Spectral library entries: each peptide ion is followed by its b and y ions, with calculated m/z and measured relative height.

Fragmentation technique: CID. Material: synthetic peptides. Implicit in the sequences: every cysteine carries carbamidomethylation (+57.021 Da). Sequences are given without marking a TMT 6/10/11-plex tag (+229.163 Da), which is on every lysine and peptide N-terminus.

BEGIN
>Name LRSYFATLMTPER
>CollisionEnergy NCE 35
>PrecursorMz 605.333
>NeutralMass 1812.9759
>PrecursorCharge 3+
#,peak_mz,Abundance,assignment
1,175.12,118,y1+
2,250.18,59,b2++
3,343.25,59,b1+
4,375.23,118,b4++
5,401.21,235,y3+
6,448.76,118,b5++
7,484.28,294,b6++
8,502.26,353,y4+
9,533.27,176,y9++
10,534.81,353,b7++
11,586.39,588,b3+
12,591.35,999,b8++
13,614.81,59,y10++
14,633.30,646,y5+
15,656.87,470,b9++
16,658.32,118,y11++
17,707.39,588,b10++
18,736.37,118,y12++
19,746.39,294,y6+
20,749.45,118,b4+
21,755.92,59,b11++
22,820.44,940,b12++
23,847.43,235,y7+
24,896.52,59,b5+
25,918.47,118,y8+
26,967.56,118,b6+
27,1068.60,118,b7+
28,1181.69,59,b8+
END

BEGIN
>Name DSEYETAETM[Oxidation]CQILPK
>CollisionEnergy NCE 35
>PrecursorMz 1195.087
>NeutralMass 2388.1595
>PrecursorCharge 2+
#,peak_mz,Abundance,assignment
1,376.28,88,y1+
2,473.33,999,y2+
3,561.27,118,b3+
4,586.41,264,y3+
5,699.50,59,y4+
6,724.34,118,b4+
7,827.56,29,y5+
8,853.38,264,b5+
9,954.43,176,b6+
10,987.59,88,y6+
11,1025.46,176,b7+
12,1134.62,29,y7+
13,1154.51,617,b8+
14,1235.67,118,y8+
15,1255.55,118,b9+
16,1364.71,59,y9+
17,1402.59,59,b10+
18,1435.75,59,y10+
19,1536.80,88,y11+
20,1665.84,29,y12+
21,1690.68,59,b12+
22,1803.76,206,b13+
23,1828.90,29,y13+
24,1916.85,441,b14+
END

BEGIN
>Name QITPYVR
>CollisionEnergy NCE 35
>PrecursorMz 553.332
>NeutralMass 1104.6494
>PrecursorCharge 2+
#,peak_mz,Abundance,assignment
1,175.12,400,y1+
2,274.19,50,y2+
3,358.23,849,b1+
4,437.25,20,y3+
5,471.31,529,b2+
6,534.30,340,y4+
7,572.36,999,b3+
8,635.35,460,y5+
9,748.44,849,y6+
10,832.48,939,b5+
11,931.55,769,b6+
END

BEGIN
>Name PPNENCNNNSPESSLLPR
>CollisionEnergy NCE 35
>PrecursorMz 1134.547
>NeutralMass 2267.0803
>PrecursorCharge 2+
#,peak_mz,Abundance,assignment
1,385.26,80,y3+
2,493.27,30,y9++
3,498.34,40,y4+
4,538.32,190,b3+
5,585.37,130,y5+
6,667.36,430,b4+
7,672.40,999,y6+
8,781.40,350,b5+
9,801.45,80,y7+
10,898.50,819,y8+
11,941.43,210,b6+
12,971.44,20,y17++
13,985.53,440,y9+
14,1055.48,410,b7+
15,1099.57,320,y10+
16,1169.52,330,b8+
17,1213.62,200,y11+
18,1283.56,450,b9+
19,1327.66,270,y12+
20,1370.60,719,b10+
21,1467.65,10,b11+
22,1487.69,210,y13+
23,1596.69,569,b12+
24,1601.73,500,y14+
25,1683.72,30,b13+
26,1730.78,80,y15+
27,1770.76,70,b14+
28,1844.82,40,y16+
29,1883.84,150,b15+
30,1941.87,290,y17+
31,1996.92,270,b16+
END

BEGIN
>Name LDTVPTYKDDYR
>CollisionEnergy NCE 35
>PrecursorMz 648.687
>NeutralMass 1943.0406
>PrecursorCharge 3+
#,peak_mz,Abundance,assignment
1,338.18,739,y2+
2,343.25,20,b1+
3,453.21,60,y3+
4,458.28,130,b2+
5,559.33,40,b3+
6,658.40,60,b4+
7,688.91,20,b8++
8,693.37,10,y9++
9,743.89,120,y10++
10,746.43,100,b9++
11,755.45,20,b5+
12,801.40,20,y11++
13,803.94,999,b10++
14,885.47,70,b11++
END

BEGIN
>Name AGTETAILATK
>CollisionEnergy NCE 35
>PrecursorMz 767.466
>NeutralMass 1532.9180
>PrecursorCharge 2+
#,peak_mz,Abundance,assignment
1,301.21,140,b1+
2,358.23,100,b2+
3,376.28,420,y1+
4,459.28,200,b3+
5,477.32,579,y2+
6,548.36,829,y3+
7,588.32,539,b4+
8,588.86,100,y9++
9,617.37,20,y10++
10,661.44,999,y4+
11,689.37,539,b5+
12,760.40,270,b6+
13,774.53,230,y5+
14,845.57,400,y6+
15,873.49,919,b7+
16,946.61,589,y7+
17,986.57,719,b8+
18,1057.61,519,b9+
19,1075.66,210,y8+
20,1158.66,160,b10+
21,1176.70,180,y9+
22,1233.73,250,y10+
END